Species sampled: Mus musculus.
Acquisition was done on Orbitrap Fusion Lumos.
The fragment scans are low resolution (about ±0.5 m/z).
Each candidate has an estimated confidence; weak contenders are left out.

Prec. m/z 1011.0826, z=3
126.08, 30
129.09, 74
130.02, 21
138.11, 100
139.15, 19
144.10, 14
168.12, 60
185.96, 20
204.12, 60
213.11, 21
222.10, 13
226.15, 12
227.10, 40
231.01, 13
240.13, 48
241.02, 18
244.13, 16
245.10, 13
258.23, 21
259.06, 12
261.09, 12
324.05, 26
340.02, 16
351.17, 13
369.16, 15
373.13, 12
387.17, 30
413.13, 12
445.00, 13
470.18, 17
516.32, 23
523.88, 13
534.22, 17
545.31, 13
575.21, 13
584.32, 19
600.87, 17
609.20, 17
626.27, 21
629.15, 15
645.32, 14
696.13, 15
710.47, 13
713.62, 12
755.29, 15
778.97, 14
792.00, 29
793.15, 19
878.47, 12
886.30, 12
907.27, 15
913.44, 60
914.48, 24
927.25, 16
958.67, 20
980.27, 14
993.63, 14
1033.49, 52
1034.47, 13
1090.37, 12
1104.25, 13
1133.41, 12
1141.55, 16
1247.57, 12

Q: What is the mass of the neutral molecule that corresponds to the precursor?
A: Neutral mass: 3030.226 Da; formula: (m/z − 1.00728) × 3.

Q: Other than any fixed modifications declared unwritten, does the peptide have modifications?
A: Yes, report phosphorylation on S18.

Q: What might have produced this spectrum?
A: EKEEKESDDKPEIEDVGS[Phospho]DEEEEEK
Confidence: 0.95
Lower-ranked matches: none close

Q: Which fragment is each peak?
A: 534.22 (y4) | 258.23 (b2) | 516.32 (b4) | 1090.37 (b9) | 129.09 (y1-H2O) | 645.32 (y5-H2O) | 1033.49 (y9-H3PO4) | 1247.57 (y11-H3PO4) | 240.13 (b2-H2O) | 369.16 (b3-H2O) | 626.27 (b5-H2O) | 755.29 (b6-H2O) | 907.27 (y7 or y15++) | 1034.47 (y9-H3PO4 isotope)